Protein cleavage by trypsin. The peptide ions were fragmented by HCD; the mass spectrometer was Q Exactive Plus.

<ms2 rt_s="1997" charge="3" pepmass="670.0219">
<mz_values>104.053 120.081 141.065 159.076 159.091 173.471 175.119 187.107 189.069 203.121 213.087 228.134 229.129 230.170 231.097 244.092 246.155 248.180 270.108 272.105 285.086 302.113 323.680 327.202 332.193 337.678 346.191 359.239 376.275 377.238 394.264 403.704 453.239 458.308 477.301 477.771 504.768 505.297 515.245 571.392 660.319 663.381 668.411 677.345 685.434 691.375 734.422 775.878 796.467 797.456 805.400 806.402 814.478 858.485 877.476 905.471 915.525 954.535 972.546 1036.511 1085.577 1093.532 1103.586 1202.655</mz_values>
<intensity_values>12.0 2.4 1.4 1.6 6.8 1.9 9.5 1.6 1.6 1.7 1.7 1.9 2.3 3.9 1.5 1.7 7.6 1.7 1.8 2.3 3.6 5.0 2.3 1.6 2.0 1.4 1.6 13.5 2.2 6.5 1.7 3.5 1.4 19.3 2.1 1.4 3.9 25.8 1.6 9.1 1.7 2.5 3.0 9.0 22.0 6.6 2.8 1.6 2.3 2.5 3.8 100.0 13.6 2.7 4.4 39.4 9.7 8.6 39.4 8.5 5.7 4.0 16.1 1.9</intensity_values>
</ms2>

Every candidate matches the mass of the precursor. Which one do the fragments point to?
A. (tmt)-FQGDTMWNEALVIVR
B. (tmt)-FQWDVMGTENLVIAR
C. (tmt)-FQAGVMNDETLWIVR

Candidate B. Ion types: b and y; matched: 4 for A, 18 for B and 3 for C.

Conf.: 0.99
Peak assignments: 104.053 Imm-M, 120.081 Imm-F, 141.065 int GT-H2O, 159.076 int GT, 159.091 Imm-W, 175.119 y1+, 189.069 int MG, 213.087 int TE-H2O, 228.134 int NL, 229.129 y2-NH3+, 230.170 tag ion, 231.097 int TE, 244.092 int EN, 246.155 y2+, 302.113 int WD, 327.202 int NLV, 359.239 y3+, 377.238 b1+, 458.308 y4+, 477.301 a2+, 477.771 y9-H2O++, 505.297 b2+, 571.392 y5+, 663.381 a3+, 668.411 y6-NH3+, 685.434 y6+, 691.375 b3+, 796.467 y7-H2O+, 797.456 y7-NH3+, 806.402 b4+, 814.478 y7+, 877.476 a5+, 905.471 b5+, 915.525 y8+, 954.535 y9-H2O+, 972.546 y9+, 1036.511 b6+, 1085.577 y10-H2O+, 1093.532 b7+, 1103.586 y10+, 1202.655 y11+